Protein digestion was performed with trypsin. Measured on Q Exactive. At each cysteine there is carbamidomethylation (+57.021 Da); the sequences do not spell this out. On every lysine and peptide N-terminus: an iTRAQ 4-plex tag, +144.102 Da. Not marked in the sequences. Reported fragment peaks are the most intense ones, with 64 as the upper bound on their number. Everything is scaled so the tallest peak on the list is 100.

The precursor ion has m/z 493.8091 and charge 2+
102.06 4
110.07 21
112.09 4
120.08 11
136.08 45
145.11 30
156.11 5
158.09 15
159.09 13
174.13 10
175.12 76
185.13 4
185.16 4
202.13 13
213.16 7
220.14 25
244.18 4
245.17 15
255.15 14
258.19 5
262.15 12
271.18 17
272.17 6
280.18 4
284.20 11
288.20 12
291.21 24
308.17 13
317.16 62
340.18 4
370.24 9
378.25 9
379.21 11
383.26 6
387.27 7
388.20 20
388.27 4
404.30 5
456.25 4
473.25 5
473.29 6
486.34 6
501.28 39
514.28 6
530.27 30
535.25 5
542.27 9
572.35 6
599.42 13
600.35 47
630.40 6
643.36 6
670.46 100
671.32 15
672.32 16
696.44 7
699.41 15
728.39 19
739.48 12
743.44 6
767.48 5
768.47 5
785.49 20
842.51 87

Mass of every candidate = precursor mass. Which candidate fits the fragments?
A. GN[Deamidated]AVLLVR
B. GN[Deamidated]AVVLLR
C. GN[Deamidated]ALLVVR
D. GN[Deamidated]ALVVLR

D: GN[Deamidated]ALVVLR. Matched b and y ions stand at 9 for A, 9 for B, 9 for C and 13 for D.

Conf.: high, 99%
Peak assignments: {"175.12": "y1", "288.20": "y2", "387.27": "y3", "486.34": "y4", "599.42": "y5", "670.46": "y6", "785.49": "y7", "202.13": "b1", "317.16": "b2", "388.20": "b3", "501.28": "b4", "600.35": "b5", "699.41": "b6", "158.09": "y1-17", "271.18": "y2-17", "370.24": "y3-17", "768.47": "y7-17", "174.13": "a1", "473.29": "a4", "572.35": "a5", "185.13": "int. AL", "185.16": "int. LV-28", "213.16": "int. LV", "284.20": "int. ALV", "383.26": "int. ALVV", "112.09": "imm(R-17)", "145.11": "cleaved tag"}